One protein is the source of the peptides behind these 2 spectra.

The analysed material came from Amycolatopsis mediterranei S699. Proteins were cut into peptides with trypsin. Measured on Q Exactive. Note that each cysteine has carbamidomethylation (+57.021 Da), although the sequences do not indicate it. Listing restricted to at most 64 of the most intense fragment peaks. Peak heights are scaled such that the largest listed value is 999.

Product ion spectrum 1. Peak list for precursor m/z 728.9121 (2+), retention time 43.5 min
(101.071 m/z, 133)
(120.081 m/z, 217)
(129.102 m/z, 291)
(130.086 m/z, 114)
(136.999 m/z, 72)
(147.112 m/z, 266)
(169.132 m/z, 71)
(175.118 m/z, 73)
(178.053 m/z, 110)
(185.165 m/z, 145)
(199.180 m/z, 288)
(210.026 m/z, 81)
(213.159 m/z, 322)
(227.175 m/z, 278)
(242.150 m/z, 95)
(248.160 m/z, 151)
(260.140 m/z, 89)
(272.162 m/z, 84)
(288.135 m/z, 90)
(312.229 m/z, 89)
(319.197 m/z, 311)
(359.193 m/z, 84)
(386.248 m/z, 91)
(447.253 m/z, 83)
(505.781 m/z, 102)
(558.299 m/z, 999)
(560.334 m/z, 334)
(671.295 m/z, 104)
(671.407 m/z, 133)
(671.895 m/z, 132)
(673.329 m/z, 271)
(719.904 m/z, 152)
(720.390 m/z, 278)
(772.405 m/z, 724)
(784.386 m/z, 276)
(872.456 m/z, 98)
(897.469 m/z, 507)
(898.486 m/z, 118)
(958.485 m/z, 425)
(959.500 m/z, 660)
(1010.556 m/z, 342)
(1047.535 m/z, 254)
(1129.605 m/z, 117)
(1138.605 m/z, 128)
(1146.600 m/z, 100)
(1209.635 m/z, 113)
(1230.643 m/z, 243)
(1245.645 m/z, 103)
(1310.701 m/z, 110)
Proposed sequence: DRGNLDLILQATK
Assignment confidence: near certain, 99%
Close rivals: none in contention
Identified fragments:
b(8): 897.47
b(9): 1010.56
y(5): 560.33
y(3): 319.20
y(1)-H2O: 129.10
precursor-NH3²⁺: 720.39
b(7): 784.39
y(1): 147.11
precursor-H2O²⁺: 719.90
y(2): 248.16
imm. Q: 101.07
y(12)²⁺: 671.41
b(10): 1138.61
y(1)-NH3: 130.09
b(11): 1209.64
b(12): 1310.70
b(6): 671.30
b(9)²⁺: 505.78
y(4): 447.25

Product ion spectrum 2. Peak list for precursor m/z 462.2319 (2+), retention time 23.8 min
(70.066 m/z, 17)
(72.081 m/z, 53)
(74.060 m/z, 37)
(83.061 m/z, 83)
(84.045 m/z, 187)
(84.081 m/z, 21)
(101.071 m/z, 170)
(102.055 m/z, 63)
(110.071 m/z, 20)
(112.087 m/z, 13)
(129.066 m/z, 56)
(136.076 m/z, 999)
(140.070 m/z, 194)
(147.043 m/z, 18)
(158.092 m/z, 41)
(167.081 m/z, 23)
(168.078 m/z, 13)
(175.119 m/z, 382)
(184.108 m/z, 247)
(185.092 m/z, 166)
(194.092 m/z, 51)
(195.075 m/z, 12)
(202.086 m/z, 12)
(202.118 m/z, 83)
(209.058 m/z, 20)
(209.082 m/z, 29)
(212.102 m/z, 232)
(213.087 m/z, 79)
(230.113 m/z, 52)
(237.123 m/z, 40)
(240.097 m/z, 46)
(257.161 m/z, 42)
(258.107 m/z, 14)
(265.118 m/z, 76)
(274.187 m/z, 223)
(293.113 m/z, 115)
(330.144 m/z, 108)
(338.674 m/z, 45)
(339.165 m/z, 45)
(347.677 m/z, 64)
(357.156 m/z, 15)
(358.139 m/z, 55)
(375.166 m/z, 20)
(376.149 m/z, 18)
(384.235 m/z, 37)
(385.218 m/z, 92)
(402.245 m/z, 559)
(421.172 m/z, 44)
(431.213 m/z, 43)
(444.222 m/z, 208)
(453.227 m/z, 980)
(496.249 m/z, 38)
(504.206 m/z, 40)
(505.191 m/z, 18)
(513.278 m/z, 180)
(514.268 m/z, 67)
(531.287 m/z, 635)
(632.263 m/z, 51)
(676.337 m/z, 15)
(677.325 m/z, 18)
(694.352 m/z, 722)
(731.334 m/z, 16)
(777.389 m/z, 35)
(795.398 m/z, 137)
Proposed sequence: QTYEQVR
Assignment confidence: near certain, 99%
Close rivals: none in contention
Identified fragments:
imm. Y: 136.08
precursor-H2O²⁺: 453.23
y(5): 694.35
y(4): 531.29
y(3): 402.25
y(1): 175.12
b(2)-H2O: 212.10
y(2): 274.19
imm. E-H2O: 84.05
y(4)-H2O: 513.28
a(1): 101.07
y(6): 795.40
int YE: 293.11
y(3)-NH3: 385.22
a(2): 202.12
b(2)-NH3: 213.09
int TY: 265.12
y(5)²⁺: 347.68
imm. E: 102.06
imm. V: 72.08
b(2): 230.11
b(5)-H2O: 632.26
int EQ-H2O: 240.10
y(5)-NH3²⁺: 339.17
y(5)-H2O²⁺: 338.67
int YEQ: 421.17
y(2)-NH3: 257.16
y(1)-NH3: 158.09
b(4)-H2O: 504.21
int TY-CO: 237.12
y(3)-H2O: 384.24
imm. T: 74.06
y(6)-H2O: 777.39
b(3)-H2O: 375.17
b(3)-NH3: 376.15
b(4)-NH3: 505.19
y(5)-NH3: 677.33
b(6)-H2O: 731.33
y(5)-H2O: 676.34
int EQ: 258.11
imm. R-NH3: 112.09

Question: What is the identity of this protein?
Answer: Peptidase (RAM_47415, A0A9R0P7U6).

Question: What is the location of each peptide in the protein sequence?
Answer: DRGNLDLILQATK (172-184), QTYEQVR (301-307).

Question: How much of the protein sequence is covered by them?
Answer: Sequence coverage is 4% (20 of 539 residues).